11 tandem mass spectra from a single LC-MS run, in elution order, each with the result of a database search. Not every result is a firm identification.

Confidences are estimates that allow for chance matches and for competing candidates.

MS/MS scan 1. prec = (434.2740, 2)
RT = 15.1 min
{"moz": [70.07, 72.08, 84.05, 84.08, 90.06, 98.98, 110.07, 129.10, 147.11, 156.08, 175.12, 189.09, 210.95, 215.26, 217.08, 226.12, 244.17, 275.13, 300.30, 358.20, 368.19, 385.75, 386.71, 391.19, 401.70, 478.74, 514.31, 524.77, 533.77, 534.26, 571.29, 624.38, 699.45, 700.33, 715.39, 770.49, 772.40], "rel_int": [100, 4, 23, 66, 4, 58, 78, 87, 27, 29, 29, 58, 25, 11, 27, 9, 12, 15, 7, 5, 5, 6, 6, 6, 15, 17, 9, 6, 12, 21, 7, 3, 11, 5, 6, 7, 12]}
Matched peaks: P immonium 70.07, y1-H2O 129.10, K-NH3 immonium 84.08, y1 147.11, y2 244.17, y7 699.45, b3 226.12, y8 770.49, y8++ 385.75, b5 368.19, b7 624.38
Sequences that fit:
  PAGAAKKPK (0.90)
Modifications: none; Intensity explained: 40%; Bonds covered: 6 of 8

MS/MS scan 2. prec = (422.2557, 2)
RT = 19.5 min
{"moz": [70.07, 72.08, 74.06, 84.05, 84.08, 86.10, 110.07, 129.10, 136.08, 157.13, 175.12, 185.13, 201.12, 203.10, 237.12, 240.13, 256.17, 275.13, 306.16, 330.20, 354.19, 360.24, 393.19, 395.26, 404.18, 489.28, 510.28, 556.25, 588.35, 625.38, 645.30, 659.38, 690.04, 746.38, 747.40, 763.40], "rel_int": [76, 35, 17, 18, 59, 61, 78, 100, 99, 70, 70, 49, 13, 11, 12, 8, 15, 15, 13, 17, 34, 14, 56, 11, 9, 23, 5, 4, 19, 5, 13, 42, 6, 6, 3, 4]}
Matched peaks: a2 157.13, y1 175.12, L/I immonium 86.10, K-NH3 immonium 84.08, b2 185.13, y6 659.38, V immonium 72.08, y4 489.28, y5 588.35, E-H2O immonium 84.05, y6++ 330.20, b3 256.17, y3 360.24
Sequences that fit:
  ALAVEGKR (0.90)
Modifications: none; Intensity explained: 45%; Bonds covered: 5 of 7; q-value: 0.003

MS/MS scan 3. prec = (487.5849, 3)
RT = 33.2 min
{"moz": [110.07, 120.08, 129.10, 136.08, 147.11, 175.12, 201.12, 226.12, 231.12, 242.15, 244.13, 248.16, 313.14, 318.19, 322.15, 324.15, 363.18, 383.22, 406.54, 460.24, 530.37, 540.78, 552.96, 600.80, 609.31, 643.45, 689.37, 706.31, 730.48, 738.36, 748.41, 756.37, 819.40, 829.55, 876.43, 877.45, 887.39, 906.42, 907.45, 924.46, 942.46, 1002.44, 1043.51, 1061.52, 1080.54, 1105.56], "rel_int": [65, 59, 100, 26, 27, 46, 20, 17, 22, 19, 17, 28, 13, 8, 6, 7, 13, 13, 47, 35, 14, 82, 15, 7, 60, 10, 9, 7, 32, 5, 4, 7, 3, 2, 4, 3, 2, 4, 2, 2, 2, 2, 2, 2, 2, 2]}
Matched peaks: y8++ 540.78, H immonium 110.07, y9++ 609.31, F immonium 120.08, y9+++ 406.54, y1 175.12, int. SL 201.12, b2-H2O 226.12, b2 244.13, y6++ 383.22, b3-H2O 363.18, int. HW 324.15, y9-NH3++ 600.80, y6-NH3 748.41, y7-NH3 877.45
Sequences that fit:
  DKHWEFSSLRR (0.85)
Modifications: none; Intensity explained: 53%; Bonds covered: 4 of 10; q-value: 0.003
Probable second peptide in the scan: SGVSLAALKK [z=2] - y1 147.11, y5 530.37, y6 643.45, y7 730.48, y8 829.55

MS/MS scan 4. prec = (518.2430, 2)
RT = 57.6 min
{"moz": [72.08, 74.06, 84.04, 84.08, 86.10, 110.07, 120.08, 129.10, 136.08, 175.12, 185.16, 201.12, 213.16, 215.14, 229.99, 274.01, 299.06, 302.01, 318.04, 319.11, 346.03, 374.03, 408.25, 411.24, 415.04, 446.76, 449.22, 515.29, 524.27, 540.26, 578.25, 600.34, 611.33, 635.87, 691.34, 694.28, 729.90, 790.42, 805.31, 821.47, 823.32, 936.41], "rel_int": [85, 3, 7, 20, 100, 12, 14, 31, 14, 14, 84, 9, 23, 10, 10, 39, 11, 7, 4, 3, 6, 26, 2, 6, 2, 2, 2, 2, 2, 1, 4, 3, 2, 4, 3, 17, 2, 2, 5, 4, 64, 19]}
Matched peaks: L/I immonium 86.10, V immonium 72.08, a2 185.16, y6 823.32, b2 213.16, y7 936.41, y5 694.28, y1 175.12, E-H2O immonium 84.04, y6-H2O 805.31
Sequences that fit:
  VLEDQM(ox)ER (0.70)

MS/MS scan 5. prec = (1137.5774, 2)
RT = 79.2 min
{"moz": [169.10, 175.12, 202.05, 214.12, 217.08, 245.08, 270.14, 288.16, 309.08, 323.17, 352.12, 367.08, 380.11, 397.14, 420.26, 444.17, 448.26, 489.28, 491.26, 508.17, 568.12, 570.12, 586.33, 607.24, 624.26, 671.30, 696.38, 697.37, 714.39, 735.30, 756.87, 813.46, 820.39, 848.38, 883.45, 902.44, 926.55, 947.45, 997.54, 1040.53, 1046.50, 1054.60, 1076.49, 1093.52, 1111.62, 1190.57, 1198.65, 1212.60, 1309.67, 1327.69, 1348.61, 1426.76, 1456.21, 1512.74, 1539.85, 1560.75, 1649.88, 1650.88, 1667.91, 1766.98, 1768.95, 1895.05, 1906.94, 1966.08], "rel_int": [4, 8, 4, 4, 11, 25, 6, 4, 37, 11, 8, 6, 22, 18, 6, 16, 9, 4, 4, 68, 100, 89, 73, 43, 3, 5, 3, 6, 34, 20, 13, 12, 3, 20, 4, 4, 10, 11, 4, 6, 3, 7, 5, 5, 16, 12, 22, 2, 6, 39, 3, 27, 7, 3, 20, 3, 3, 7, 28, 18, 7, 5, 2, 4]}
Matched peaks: none made
Sequences that fit: unknown

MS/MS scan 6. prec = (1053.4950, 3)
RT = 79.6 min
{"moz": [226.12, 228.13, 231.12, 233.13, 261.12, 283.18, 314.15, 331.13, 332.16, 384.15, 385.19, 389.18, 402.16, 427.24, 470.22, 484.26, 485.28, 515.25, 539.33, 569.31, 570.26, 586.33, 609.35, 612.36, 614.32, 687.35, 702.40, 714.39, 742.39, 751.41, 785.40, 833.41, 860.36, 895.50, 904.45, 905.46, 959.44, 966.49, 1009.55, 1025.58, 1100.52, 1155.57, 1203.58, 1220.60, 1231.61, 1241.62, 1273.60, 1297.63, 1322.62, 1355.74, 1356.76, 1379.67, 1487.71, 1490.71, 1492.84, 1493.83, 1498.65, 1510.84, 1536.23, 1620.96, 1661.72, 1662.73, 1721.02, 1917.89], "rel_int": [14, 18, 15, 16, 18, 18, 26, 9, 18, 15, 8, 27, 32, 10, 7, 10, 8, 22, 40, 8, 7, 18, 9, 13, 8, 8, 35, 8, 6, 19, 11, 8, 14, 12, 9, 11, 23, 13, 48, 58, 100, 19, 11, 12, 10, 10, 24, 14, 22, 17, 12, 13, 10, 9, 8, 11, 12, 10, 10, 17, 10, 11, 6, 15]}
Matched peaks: none made
Sequences that fit: unidentified

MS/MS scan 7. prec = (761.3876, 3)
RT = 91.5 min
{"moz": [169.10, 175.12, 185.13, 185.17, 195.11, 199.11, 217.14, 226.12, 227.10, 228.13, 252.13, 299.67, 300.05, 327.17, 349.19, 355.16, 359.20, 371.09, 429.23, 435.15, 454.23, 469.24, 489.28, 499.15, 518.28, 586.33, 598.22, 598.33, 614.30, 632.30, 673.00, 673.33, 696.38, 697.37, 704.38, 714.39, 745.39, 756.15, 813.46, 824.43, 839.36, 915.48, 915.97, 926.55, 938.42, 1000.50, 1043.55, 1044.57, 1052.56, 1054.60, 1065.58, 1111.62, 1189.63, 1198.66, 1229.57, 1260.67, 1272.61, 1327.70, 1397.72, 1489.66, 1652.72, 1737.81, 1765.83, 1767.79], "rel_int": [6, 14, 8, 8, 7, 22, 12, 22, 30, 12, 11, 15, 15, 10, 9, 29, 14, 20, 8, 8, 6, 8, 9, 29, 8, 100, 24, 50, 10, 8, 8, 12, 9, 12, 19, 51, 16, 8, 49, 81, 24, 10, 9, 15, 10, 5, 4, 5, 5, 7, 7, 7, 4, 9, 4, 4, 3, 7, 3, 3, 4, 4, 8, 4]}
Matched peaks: none made
Sequences that fit: unassigned
Some peaks fit a peptide that may have been co-isolated: APCQAGDLRDMISMYLPGAEVPEPAAPSR [z=4] - b2 169.10, y1 175.12, y3 359.20, y6 598.33, y8 824.43, b14 1489.66, b15 1652.72

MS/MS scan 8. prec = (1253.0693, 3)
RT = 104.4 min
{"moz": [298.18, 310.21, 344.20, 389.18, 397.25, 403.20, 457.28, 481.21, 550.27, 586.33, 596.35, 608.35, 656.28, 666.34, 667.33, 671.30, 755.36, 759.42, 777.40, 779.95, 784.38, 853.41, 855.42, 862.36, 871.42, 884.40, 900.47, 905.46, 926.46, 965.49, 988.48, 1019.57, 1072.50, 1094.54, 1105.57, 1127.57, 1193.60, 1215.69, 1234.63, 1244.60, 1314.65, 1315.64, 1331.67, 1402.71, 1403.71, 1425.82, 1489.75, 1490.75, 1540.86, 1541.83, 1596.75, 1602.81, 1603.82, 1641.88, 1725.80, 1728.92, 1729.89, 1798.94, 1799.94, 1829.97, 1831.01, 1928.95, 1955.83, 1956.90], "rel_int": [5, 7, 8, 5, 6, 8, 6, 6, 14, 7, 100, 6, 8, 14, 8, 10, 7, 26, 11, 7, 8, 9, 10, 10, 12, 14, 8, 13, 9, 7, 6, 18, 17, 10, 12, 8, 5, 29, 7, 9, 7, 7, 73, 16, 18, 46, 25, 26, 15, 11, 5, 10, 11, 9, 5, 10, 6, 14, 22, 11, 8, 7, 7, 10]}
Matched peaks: none made
Sequences that fit: no reliable match

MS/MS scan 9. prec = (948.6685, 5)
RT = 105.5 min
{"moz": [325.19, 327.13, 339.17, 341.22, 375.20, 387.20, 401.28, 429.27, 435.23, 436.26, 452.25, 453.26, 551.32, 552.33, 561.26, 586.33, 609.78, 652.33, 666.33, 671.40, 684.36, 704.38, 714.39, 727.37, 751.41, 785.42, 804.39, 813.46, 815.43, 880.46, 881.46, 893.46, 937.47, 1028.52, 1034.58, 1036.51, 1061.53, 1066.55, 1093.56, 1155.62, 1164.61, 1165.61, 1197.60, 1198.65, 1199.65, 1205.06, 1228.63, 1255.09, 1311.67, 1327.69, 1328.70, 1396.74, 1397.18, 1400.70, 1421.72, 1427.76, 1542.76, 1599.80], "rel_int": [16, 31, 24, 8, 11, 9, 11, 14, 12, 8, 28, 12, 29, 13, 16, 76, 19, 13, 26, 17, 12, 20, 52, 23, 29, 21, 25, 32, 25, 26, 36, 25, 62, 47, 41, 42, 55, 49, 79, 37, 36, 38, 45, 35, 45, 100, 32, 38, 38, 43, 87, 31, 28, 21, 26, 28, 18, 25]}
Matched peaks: b9 1034.58, y15-NH3++ 881.46, y24++ 1421.72, y27++ 1599.80, y6 704.38, y39+++ 1542.76, b6 671.40, b8++ 436.26
Sequences that fit:
  LAHHLVSLYYQSEEQVEEEFLDMAVLKDYIAYAHSTIMPR (0.60)

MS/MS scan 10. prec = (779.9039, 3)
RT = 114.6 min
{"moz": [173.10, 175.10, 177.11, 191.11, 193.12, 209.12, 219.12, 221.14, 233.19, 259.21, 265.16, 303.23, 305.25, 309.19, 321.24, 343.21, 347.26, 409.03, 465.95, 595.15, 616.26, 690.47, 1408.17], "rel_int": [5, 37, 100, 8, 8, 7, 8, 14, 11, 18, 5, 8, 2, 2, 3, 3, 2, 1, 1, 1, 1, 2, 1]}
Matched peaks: none made
Sequences that fit: unassigned

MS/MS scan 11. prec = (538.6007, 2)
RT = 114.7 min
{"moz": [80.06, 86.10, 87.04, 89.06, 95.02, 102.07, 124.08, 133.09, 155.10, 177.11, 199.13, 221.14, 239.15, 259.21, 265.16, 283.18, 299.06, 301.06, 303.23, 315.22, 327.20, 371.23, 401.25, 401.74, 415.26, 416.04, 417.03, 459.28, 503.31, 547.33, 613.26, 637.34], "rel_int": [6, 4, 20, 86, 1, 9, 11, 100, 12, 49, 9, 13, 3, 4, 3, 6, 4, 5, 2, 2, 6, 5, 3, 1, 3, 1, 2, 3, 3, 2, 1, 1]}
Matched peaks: none made
Sequences that fit: none found

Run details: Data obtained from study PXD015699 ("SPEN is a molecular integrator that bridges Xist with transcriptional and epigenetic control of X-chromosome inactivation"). The sample analysed here came from Mus musculus. The study asks how the Xist-binding protein SPEN mediates gene silencing during X-chromosome loss of activity in mouse embryos and embryonic stem cells. Proteomics after GFP-trap pull-down from nuclear extracts was used to identify protein partners of SPEN's SPOC domain. The proteins underwent trypsin digestion. Spectra were recorded on Q Exactive HF-X using HCD fragmentation.